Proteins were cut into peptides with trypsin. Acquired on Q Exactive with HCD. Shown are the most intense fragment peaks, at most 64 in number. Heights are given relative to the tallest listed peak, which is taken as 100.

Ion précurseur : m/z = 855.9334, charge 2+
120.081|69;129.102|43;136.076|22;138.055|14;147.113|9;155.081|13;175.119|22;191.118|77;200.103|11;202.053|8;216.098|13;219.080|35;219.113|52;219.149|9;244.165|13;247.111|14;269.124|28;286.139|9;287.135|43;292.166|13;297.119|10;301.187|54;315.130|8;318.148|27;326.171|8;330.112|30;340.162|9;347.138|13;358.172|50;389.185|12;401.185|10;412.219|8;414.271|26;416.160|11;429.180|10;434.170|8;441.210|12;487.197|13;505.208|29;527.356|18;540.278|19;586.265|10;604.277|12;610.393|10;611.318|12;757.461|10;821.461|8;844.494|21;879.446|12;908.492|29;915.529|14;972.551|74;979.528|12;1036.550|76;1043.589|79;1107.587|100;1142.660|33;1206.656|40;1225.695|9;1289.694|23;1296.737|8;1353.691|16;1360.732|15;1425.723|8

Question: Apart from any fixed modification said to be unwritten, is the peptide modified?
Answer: Yes, it is modified: oxidation on M5 and oxidation on M12.

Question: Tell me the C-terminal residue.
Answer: K, lysine.

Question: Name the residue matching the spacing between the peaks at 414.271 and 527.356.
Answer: A difference of 113.085 is observed; it matches leucine or isoleucine (L/I), residue mass 113.084.

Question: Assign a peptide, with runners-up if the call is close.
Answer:
1) ASQAM[Oxidation]VAGASFM[Oxidation]LLGPK (prob. 99%)

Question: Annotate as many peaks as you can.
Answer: 120.081: immonium F | 129.102: y1-H2O | 147.113: y1 | 155.081: internal-GP | 200.103: internal-QA | 216.098: internal-SQ | 219.080: internal-AM[Oxidation] | 244.165: y2 | 247.111: internal-M[Oxidation]V | 269.124: b3-H2O | 287.135: b3 | 301.187: y3 | 318.148: internal-AM[Oxidation]V | 340.162: b4-H2O | 347.138: internal-QAM[Oxidation] | 358.172: b4 | 389.185: internal-AM[Oxidation]VA | 414.271: y4 | 434.170: internal-SQAM[Oxidation] | 441.210: b5-CH4SO | 487.197: b5-H2O | 505.208: b5 | 527.356: y5 | 540.278: b6-CH4SO | 586.265: b6-H2O | 604.277: b6 | 610.393: y6-CH4SO | 611.318: b7-CH4SO | 757.461: y7-CH4SO | 821.461: y7 | 844.494: y8-CH4SO | 908.492: y8 | 915.529: y9-CH4SO | 972.551: y10-CH4SO | 979.528: y9 | 1036.550: y10 | 1043.589: y11-CH4SO | 1107.587: y11 | 1142.660: y12-CH4SO | 1206.656: y12 | 1289.694: y13-CH4SO | 1353.691: y13 | 1360.732: y14-CH4SO

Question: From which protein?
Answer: CobW/HypB/UreG nucleotide-binding domain-containing protein (COPRO5265_1089, B5Y9F3, Coprothermobacter proteolyticus), residues 95 to 111.

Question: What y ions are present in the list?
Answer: y1, y2, y3, y4, y5, y7, y8, y9, y10, y11, y12 and y13.

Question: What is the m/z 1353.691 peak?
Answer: m/z 1353.691 represents y13, namely the last 13 residues (MVAGASFMLLGPK), charge 1+.